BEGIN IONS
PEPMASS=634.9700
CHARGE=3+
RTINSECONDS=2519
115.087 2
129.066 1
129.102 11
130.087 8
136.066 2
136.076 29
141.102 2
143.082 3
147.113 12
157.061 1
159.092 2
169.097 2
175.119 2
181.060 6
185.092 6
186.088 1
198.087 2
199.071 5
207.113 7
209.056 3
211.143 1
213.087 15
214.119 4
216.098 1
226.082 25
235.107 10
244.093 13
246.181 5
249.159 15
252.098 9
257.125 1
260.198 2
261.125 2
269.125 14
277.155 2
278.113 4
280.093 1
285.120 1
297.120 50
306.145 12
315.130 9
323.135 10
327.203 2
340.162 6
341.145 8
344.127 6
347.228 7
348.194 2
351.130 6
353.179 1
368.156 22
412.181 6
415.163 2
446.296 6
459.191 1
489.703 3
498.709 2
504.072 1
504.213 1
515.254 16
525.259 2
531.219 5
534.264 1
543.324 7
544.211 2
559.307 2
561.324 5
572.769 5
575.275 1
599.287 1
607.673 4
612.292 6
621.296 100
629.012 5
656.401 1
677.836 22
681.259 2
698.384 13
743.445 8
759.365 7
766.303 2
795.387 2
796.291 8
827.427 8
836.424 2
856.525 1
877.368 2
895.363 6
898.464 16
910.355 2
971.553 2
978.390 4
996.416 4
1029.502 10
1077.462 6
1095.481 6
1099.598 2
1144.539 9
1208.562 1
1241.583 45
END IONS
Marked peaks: 115.087 internal AA-CO, 129.102 y1-H2O+, 130.087 y1-NH3+, 136.076 Y immonium, 143.082 internal AA, 147.113 y1+, 185.092 internal PD-CO, 186.088 internal NA, 207.113 internal AY-CO, 211.143 internal LP, 213.087 internal PD, 216.098 a2+, 226.082 b2-H2O+, 235.107 internal AY, 244.093 b2+, 246.181 y2+, 249.159 internal YL-CO, 257.125 internal NAA, 277.155 internal YL, 297.120 b3-H2O+, 306.145 internal AAY, 315.130 b3+, 344.127 internal PDM, 347.228 y3+, 348.194 internal AYL, 368.156 b4-H2O+, 415.163 internal PDMA, 446.296 y4+, 515.254 y9++, 531.219 b5-H2O+, 544.211 internal PDMAE, 561.324 y5+, 572.769 y10++, 612.292 y11-H2O++, 621.296 y11++, 677.836 y12++, 698.384 y6+, 759.365 b7+, 827.427 y7+, 898.464 y8+, 1029.502 y9+, 1144.539 y10+, 1241.583 y11+
Top hit: ENAAYLPDMAEHDVTVK
P(correct): 99%
Theoretical neutral mass: 1901.8829 Da; Mass error: +2.8 ppm; Explained intensity: 74%; From protein: Xaa-Arg dipeptidase (PM20D2, Q8IYS1); Protein positions: 193-209; Protein's organism: Homo sapiens

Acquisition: Sample species: Homo sapiens. Frag. method: HCD.